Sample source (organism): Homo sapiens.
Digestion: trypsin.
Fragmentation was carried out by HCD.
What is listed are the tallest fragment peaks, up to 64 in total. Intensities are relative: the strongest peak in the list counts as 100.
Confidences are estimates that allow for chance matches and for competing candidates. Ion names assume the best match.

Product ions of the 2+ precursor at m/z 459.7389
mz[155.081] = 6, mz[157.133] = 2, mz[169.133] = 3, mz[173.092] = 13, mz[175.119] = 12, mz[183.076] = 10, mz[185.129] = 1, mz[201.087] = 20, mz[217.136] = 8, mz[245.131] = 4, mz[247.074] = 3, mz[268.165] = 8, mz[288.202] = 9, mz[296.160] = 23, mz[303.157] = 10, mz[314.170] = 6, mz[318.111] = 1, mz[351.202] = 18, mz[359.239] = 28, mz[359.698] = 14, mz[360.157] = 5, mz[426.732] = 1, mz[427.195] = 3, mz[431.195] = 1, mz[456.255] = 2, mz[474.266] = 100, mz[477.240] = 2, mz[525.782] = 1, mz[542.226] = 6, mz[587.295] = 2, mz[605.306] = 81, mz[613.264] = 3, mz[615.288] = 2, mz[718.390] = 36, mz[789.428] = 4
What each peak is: 175.12 is y1+, 288.20 is y2+, 359.24 is y3+, 474.27 is y4+, 605.31 is y5+, 303.16 is y5++, 718.39 is y6+, 359.70 is y6++, 789.43 is y7+, 201.09 is b2+, 314.17 is b3+, 456.26 is y4-H2O+, 587.30 is y5-H2O+, 183.08 is b2-H2O+, 296.16 is b3-H2O+, 427.20 is b4-H2O+, 542.23 is b5-H2O+, 613.26 is b6-H2O+, 173.09 is a2+, 157.13 is internal AL-CO, 185.13 is internal AL, 217.14 is internal LM-CO, 245.13 is internal LM, 247.07 is internal MD, 318.11 is internal MDA, 360.16 is internal LMD, 431.20 is internal ALMD
Best candidate: Q[Deamidated]ALMDAIR
Estimated probability: 99%
Close rivals: none in contention
Modifications: deamidation on Q1 | Mass error: -0.9 ppm | Intensity explained: 91% | Cleavages seen: 7 of 7 | Protein: Protein cordon-bleu (COBL, O75128)